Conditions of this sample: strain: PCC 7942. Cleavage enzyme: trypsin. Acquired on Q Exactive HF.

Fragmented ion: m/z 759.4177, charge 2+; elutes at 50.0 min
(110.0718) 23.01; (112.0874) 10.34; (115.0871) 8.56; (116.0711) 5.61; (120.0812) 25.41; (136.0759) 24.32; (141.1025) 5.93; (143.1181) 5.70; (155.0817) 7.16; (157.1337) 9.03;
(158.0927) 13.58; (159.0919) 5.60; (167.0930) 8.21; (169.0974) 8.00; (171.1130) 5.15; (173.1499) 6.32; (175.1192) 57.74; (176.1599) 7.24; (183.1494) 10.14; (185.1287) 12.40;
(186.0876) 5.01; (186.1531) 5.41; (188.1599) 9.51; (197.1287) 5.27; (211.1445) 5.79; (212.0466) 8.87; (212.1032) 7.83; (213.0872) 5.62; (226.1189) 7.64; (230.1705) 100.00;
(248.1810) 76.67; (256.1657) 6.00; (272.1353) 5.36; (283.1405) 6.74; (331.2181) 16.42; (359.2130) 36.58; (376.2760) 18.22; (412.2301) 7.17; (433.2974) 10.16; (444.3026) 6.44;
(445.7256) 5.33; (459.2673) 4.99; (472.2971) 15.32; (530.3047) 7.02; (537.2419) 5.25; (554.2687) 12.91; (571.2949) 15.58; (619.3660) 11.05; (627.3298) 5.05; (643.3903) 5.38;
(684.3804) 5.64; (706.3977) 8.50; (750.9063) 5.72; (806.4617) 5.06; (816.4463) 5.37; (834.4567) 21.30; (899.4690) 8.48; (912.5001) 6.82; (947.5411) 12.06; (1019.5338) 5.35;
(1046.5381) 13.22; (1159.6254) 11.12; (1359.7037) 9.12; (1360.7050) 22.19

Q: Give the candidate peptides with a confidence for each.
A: [TMT6plex]-EIFSQLPANNR [0.99]

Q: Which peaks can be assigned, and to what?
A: 175.1192 y1, 571.2949 y5, 684.3804 y6, 899.4690 y8, 1046.5381 y9, 1159.6254 y10, 359.2130 b1, 472.2971 b2, 619.3660 b3, 706.3977 b4, 834.4567 b5, 947.5411 b6, 158.0927 y1-NH3, 272.1353 y2-NH3, 554.2687 y5-NH3, 816.4463 b5-H2O, 331.2181 a1, 444.3026 a2, 806.4617 a5, 750.9063 prec-NH3^2, 283.1405 internal PAN, 112.0874 R-NH3 immonium, 120.0812 F immonium, 230.1705 cleaved tag

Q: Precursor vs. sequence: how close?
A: m/z (calc) = 759.4173; error = +0.5 ppm.

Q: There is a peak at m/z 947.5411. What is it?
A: Peak m/z 947.5411 -> b6: the first 6 residues (EIFSQL), charge 1+.